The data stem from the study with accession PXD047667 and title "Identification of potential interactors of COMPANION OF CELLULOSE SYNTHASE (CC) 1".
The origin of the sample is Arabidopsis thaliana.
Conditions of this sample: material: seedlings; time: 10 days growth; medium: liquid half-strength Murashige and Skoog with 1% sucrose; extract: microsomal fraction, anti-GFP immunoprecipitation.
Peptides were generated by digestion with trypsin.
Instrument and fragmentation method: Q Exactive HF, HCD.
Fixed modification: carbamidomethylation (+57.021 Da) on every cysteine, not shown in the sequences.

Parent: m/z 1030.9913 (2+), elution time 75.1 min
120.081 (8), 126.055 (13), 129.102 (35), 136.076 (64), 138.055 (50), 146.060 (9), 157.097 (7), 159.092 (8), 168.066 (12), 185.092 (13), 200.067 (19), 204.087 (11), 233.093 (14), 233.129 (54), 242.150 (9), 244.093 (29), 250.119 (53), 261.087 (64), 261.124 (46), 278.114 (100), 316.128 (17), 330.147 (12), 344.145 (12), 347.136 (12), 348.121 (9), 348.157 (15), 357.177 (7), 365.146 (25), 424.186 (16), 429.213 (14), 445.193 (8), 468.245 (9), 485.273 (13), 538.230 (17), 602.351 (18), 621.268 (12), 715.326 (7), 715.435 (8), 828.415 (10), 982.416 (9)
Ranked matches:
1) NYSPYYNTIDDLKDQIV - 85%
PTMs: none; Chemical formula: C93H137N21O32; Mass error: -2.8 ppm; Intensity explained: 70%; Backbone bonds with an ion: 4 of 16; Protein match: Keratin, type I cytoskeletal 9 (KRT9, P35527); Position in protein: 200-216; Protein's organism: Homo sapiens; Measured neutral mass: 2059.968 Da; Specificity: one end was not made by the enzyme; Residues whose order the peaks leave open: N1-Y2, P4-D11, K13-V17
Marked peaks:
602.351: y(5)
715.435: y(6)
278.114: b(2)
365.146: b(3)
261.087: b(2)-NH3
347.136: b(3)-H2O
348.121: b(3)-NH3
250.119: a(2)
157.097: int(SP-CO)
185.092: int(SP)
233.129: int(PY-CO)
242.150: int(QI)
244.093: int(DQ)
261.124: int(PY)
330.147: int(YSP-H2O)
344.145: int(IDD)
348.157: int(YSP)
357.177: int(DQI)
424.186: int(PYY)
445.193: int(TIDD)
485.273: int(LKDQ)
538.230: int(PYYN)
136.076: immonium Y